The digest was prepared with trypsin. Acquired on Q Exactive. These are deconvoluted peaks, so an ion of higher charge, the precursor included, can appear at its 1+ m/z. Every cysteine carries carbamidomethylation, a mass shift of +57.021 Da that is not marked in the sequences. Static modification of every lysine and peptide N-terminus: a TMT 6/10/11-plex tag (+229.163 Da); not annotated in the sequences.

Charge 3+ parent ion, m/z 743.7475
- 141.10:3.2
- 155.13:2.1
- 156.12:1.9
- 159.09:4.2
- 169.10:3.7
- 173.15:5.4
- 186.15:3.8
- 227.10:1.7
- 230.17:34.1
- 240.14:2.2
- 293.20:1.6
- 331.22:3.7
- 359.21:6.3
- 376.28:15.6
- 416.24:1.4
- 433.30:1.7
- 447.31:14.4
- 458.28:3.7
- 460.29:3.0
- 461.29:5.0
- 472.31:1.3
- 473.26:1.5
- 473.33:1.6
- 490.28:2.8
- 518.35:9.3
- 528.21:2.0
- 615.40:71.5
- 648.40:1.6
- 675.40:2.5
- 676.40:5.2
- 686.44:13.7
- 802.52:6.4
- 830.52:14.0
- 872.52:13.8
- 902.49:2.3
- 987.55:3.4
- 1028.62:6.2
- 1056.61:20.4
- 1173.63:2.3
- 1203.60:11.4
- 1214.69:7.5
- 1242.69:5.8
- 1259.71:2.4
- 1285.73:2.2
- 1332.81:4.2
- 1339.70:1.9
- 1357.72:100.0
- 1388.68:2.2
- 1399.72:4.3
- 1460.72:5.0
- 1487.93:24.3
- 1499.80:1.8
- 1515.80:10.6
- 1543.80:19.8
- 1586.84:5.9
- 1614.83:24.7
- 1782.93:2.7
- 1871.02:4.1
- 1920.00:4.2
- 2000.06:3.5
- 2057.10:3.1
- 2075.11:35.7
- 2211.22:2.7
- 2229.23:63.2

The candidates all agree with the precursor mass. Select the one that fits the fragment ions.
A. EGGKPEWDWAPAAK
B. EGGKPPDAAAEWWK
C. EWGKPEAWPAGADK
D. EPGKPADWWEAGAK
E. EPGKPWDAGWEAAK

A - EGGKPEWDWAPAAK. Count the b and y ions that match: 20 for A, 7 for B, 5 for C, 5 for D and 6 for E.

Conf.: firm, 99%
Peak annotations:
| m/z | ion |
|---|---|
| 1357.72 | b8 |
| 615.40 | y4 |
| 2229.23 | prec |
| 230.17 | tag ion |
| 1614.83 | b10 |
| 1056.61 | b6 |
| 1543.80 | b9 |
| 376.28 | y1 |
| 447.31 | y2 |
| 830.52 | b4 |
| 872.52 | y6 |
| 686.44 | y5 |
| 1515.80 | a9 |
| 518.35 | y3 |
| 1214.69 | a7 |
| 802.52 | a4 |
| 359.21 | b1 |
| 1028.62 | a6 |
| 1586.84 | a10 |
| 1242.69 | b7 |
| 1399.72 | y10 |
| 159.09 | immonium W |
| 1871.02 | y13 |
| 169.10 | int AP |
| 331.22 | a1 |
| 987.55 | y7 |
| 141.10 | int AP-CO |
| 1782.93 | b12 |
| 1173.63 | y8 |
| 240.14 | int APA |
| 528.21 | int PEWD |
| 1339.70 | b8-H2O |
| 227.10 | int PE |
| 473.26 | b3 |
| 416.24 | b2 |
| 472.31 | int GGK |